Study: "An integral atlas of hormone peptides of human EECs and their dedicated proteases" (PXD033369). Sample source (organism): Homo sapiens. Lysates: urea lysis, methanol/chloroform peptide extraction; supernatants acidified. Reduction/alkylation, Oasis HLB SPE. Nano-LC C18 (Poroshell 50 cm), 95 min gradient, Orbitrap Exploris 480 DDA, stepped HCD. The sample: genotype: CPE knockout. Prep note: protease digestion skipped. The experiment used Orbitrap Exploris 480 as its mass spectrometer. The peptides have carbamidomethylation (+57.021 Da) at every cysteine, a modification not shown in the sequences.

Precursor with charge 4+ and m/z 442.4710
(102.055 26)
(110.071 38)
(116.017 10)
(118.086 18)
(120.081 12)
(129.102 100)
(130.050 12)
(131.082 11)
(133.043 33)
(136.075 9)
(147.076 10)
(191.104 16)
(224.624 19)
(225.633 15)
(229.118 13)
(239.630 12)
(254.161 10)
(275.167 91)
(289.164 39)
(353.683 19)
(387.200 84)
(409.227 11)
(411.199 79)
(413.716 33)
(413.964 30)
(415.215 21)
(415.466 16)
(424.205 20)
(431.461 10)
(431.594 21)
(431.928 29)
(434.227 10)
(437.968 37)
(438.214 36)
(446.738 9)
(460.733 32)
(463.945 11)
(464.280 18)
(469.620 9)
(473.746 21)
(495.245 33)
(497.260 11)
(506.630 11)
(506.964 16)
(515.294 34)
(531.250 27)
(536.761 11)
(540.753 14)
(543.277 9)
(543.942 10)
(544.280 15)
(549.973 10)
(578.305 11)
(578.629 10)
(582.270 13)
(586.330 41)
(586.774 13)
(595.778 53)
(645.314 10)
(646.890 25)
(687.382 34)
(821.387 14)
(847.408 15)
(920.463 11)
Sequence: HRSPVEDVCTAKPRD
Est. probability: 99%
Not ruled out: none found
Mods: only the fixed ones; Calculated mass: 1765.8530 Da; Error: +1.1 ppm; Intensity explained: 55%; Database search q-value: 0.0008; Residues whose order the peaks leave open: R2-S3, P13-D15
Explained peaks:
(102.055 26) "E immonium"
(110.071 38) "H immonium"
(116.017 10) "n/a"
(118.086 18) "n/a"
(120.081 12) "n/a"
(129.102 100) "n/a"
(130.050 12) "n/a"
(131.082 11) "n/a"
(133.043 33) "C(cam) immonium"
(136.075 9) "n/a"
(147.076 10) "n/a"
(191.104 16) "b3^2"
(224.624 19) "n/a"
(225.633 15) "n/a"
(229.118 13) "int VE"
(239.630 12) "b4^2"
(254.161 10) "int PR"
(275.167 91) "n/a"
(289.164 39) "b5^2"
(353.683 19) "b6^2"
(387.200 84) "y3"
(409.227 11) "n/a"
(411.199 79) "b7^2"
(413.716 33) "n/a"
(413.964 30) "n/a"
(415.215 21) "n/a"
(415.466 16) "n/a"
(424.205 20) "y7^2"
(431.461 10) "n/a"
(431.594 21) "n/a"
(431.928 29) "n/a"
(434.227 10) "n/a"
(437.968 37) "p-H2O^4"
(438.214 36) "p-NH3^4"
(446.738 9) "n/a"
(460.733 32) "b8^2"
(463.945 11) "n/a"
(464.280 18) "n/a"
(469.620 9) "n/a"
(473.746 21) "y8^2"
(495.245 33) "n/a"
(497.260 11) "n/a"
(506.630 11) "n/a"
(506.964 16) "n/a"
(515.294 34) "y4"
(531.250 27) "y9^2"
(536.761 11) "n/a"
(540.753 14) "b9^2"
(543.277 9) "n/a"
(543.942 10) "y14^3"
(544.280 15) "y14^3 iso1"
(549.973 10) "n/a"
(578.305 11) "n/a"
(578.629 10) "n/a"
(582.270 13) "b10-H2O^2"
(586.330 41) "y5"
(586.774 13) "y10-H2O^2"
(595.778 53) "y10^2"
(645.314 10) "y11^2"
(646.890 25) "n/a"
(687.382 34) "y6"
(821.387 14) "b7"
(847.408 15) "y7"
(920.463 11) "b8"